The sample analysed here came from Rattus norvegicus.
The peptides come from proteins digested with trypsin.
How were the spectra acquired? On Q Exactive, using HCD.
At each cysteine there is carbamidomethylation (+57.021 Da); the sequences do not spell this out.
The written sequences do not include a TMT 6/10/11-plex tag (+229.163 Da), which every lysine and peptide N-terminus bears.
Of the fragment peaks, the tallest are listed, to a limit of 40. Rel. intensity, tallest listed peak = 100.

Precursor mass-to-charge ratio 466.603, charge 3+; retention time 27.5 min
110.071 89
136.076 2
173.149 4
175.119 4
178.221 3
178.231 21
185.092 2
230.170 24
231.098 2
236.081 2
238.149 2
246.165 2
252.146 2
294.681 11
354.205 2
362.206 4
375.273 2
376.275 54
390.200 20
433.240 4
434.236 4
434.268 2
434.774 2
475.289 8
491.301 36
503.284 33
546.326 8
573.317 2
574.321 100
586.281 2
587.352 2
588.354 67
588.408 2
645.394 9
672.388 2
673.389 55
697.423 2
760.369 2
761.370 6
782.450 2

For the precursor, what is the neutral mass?
The neutral mass is 1396.787 Da, from (m/z − 1.00728) × 3.

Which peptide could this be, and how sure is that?
#1 CLAVHPDK (almost certain, 99%)

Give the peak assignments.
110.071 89 immonium H
136.076 2 n/a
173.149 4 n/a
175.119 4 n/a
178.221 3 n/a
178.231 21 n/a
185.092 2 n/a
230.170 24 whole tag
231.098 2 n/a
236.081 2 n/a
238.149 2 n/a
246.165 2 n/a
252.146 2 n/a
294.681 11 y3^2
354.205 2 y4-18^2
362.206 4 a1
375.273 2 n/a
376.275 54 y1
390.200 20 b1
433.240 4 n/a
434.236 4 n/a
434.268 2 n/a
434.774 2 n/a
475.289 8 a2
491.301 36 y2
503.284 33 b2
546.326 8 a3
573.317 2 n/a
574.321 100 b3
586.281 2 n/a
587.352 2 n/a
588.354 67 y3
588.408 2 n/a
645.394 9 a4
672.388 2 n/a
673.389 55 b4
697.423 2 n/a
760.369 2 n/a
761.370 6 n/a
782.450 2 n/a

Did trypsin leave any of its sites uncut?
No site was missed.

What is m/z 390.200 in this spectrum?
The ion observed at m/z 390.200 is b1. It represents the first residue (C), charge 1+.